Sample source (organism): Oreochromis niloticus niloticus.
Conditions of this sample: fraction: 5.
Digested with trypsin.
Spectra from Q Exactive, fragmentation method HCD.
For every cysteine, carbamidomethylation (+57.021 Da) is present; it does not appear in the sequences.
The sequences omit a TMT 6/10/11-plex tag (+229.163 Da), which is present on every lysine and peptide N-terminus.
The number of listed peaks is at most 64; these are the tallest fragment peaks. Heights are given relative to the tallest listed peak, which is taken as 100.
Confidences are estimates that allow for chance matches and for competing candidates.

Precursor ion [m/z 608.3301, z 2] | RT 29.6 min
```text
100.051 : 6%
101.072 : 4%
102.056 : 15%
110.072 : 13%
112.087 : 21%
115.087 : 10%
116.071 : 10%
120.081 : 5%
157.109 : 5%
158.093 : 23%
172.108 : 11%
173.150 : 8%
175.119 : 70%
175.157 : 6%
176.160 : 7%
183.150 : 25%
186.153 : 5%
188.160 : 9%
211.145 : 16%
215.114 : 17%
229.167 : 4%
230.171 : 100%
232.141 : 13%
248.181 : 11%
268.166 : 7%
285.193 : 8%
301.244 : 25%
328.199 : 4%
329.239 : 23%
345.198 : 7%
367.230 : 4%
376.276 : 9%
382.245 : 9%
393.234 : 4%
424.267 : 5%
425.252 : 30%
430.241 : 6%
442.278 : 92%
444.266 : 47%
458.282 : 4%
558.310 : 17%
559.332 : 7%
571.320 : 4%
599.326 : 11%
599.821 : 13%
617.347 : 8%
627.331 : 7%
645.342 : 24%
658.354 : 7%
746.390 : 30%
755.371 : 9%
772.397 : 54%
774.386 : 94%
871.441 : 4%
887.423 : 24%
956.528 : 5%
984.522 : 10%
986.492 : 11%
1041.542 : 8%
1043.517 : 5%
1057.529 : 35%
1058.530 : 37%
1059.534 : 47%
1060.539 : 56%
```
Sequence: VDNSEPIGR, probability 0.50 or VDNSEPLGR, probability 0.50
I/L variants: identical fragment masses.
Observed mass: 1214.646 Da
Marked peaks for the first candidate: 102.056 is immonium E; 112.087 is immonium R-NH3; 157.109 is y1-H2O; 158.093 is y1-NH3; 175.119 is y1; 183.150 is internal PI-CO; 211.145 is internal PI; 215.114 is y2-NH3; 230.171 is whole tag; 232.141 is y2; 268.166 is internal PIG; 301.244 is a1; 328.199 is y3-NH3; 329.239 is b1; 424.267 is y4-H2O; 425.252 is y4-NH3; 442.278 is y4; 444.266 is b2; 558.310 is b3; 571.320 is y5; 599.326 is precursor-H2O 2+; 599.821 is precursor-NH3 2+; 617.347 is a4; 627.331 is b4-H2O; 645.342 is b4; 658.354 is y6; 746.390 is a5; 755.371 is y7-NH3; 772.397 is y7; 774.386 is b5; 871.441 is b6; 887.423 is y8; 956.528 is a7; 984.522 is b7; 1041.542 is b8